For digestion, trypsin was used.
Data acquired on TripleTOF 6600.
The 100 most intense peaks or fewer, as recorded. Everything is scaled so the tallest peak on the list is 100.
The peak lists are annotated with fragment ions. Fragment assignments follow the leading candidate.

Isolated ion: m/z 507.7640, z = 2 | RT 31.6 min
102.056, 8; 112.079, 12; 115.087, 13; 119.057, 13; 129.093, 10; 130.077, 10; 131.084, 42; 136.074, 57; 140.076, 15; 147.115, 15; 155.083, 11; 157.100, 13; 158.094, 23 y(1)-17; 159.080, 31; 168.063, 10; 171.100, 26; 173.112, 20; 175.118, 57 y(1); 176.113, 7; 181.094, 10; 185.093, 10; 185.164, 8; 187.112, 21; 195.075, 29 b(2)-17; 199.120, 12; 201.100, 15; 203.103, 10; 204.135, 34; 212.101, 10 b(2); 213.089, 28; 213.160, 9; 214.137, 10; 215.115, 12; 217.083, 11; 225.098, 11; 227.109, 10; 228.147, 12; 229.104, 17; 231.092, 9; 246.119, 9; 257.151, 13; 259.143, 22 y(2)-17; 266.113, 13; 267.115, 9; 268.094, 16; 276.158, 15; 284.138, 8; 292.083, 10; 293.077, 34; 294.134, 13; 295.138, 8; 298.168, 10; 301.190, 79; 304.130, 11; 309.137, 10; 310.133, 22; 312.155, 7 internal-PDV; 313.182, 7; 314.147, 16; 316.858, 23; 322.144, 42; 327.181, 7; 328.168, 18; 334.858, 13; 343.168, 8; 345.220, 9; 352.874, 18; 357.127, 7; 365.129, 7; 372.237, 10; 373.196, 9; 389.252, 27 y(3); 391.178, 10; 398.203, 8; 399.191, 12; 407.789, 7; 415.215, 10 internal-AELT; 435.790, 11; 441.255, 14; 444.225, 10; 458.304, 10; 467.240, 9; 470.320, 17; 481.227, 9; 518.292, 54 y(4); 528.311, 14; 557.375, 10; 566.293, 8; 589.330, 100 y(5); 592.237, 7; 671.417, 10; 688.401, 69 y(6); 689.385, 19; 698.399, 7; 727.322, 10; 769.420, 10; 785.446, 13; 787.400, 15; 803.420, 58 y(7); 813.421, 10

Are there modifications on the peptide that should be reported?
No modification to report.

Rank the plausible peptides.
NPDVAELTR, probability 0.99

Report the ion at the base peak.
m/z 589.330, ion y(5), the last 5 residues (AELTR), charge 1+.

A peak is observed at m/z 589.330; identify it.
m/z 589.330 is identified as y(5), representing the last 5 residues (AELTR), charge 1+.